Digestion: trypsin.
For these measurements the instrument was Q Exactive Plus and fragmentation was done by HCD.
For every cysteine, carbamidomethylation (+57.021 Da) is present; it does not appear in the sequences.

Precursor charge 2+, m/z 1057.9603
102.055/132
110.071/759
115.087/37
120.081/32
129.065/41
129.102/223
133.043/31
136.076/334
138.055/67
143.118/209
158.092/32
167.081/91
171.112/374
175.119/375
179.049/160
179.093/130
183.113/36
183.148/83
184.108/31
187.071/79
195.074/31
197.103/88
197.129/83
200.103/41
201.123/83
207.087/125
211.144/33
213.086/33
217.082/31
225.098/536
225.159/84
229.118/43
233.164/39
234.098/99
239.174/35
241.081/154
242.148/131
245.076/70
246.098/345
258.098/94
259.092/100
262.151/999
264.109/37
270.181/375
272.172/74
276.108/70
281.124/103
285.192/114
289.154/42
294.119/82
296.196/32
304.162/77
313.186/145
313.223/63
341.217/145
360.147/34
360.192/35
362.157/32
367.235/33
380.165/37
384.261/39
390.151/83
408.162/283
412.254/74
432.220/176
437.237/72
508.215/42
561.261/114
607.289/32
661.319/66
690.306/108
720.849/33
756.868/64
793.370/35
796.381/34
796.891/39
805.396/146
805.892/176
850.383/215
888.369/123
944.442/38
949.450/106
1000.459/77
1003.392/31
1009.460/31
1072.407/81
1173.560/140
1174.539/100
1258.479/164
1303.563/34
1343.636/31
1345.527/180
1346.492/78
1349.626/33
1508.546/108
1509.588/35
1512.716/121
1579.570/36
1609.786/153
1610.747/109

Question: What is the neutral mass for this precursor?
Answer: Computed: 2113.906 Da. Method: (m/z − 1.00728) × 2.

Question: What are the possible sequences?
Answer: {"HSS[Phospho]NPPLESHVGWVMDSR": 0.95, "HS[Phospho]SNPPLESHVGWVMDSR": 0.05}
The site of the modification is ambiguous.

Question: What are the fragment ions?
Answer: 262.15 = y2, 110.07 = imm. H, 225.10 = b2, 175.12 = y1, 408.16 = b4-H3PO4, 850.38 = y7, 805.89 = y14^2+ 13C, 1609.79 = y14, 805.40 = y14^2+, 1173.56 = y10, 102.06 = imm. E, 207.09 = b2-H2O, 1512.72 = y13, 949.45 = y8, 197.10 = a2, 294.12 = b3-H3PO4, 437.24 = internal PPLE, 756.87 = y13^2+, 508.22 = y4, 796.89 = y14-NH3^2+, 793.37 = y6, 796.38 = y14-H2O^2+, 360.15 = y3-NH3, 607.29 = y5, 158.09 = y1-NH3